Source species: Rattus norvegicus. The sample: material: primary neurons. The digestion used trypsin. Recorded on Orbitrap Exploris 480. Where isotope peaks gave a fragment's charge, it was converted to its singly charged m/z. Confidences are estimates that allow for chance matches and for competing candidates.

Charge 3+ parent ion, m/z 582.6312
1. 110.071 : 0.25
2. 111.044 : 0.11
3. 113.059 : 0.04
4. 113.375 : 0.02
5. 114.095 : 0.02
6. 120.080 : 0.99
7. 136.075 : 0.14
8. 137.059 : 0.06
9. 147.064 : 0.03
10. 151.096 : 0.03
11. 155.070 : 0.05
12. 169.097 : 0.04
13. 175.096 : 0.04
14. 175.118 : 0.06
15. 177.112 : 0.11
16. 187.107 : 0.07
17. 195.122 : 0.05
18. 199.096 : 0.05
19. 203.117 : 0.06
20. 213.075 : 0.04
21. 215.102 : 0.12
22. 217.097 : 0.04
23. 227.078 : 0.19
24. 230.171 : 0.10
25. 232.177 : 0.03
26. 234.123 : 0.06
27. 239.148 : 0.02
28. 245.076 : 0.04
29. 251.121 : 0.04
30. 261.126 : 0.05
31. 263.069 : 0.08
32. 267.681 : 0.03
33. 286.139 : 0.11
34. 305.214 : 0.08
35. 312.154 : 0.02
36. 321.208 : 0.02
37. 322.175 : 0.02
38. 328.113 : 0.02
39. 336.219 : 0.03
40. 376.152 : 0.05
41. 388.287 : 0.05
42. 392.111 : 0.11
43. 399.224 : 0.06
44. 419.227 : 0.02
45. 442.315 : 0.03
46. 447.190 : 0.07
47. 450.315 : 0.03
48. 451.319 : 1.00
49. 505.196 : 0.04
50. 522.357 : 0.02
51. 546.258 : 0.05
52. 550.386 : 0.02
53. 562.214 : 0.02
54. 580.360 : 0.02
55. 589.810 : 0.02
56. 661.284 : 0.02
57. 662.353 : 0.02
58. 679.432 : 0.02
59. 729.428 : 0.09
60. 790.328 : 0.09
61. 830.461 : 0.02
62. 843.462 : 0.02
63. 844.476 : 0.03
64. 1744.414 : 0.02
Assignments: 451.319 y1 +K(+304.21), 729.428 y3 +FM, 843.462 y4 +N, 215.102 b2 +VD, 286.139 b3 +A, 399.224 b4 +L, 546.258 b5 +M(+15.99), 661.284 b6 +D, 790.328 b7 +E, 187.107 a2, 245.076 internal DE, 261.126 internal LM(+15.99), 263.069 internal M(+15.99)D, 376.152 internal LM(+15.99)D, 392.111 internal M(+15.99)DE, 447.190 internal DALM(+15.99), 505.196 internal LM(+15.99)DE, 120.080 imm F, 305.214 cleaved tag
Ranking:
1. VDALM(+15.99)DEINFMK(+304.21), firm, 99%
Modifications: oxidation on M5 and a TMTpro tag on K12
Calculated monoisotopic mass: 1744.8700 Da
Precursor error: +1.0 ppm
Explained intensity: 59%
Bond coverage: 9 of 11
Order not fixed by the main ion series: V1-D2, F10-M11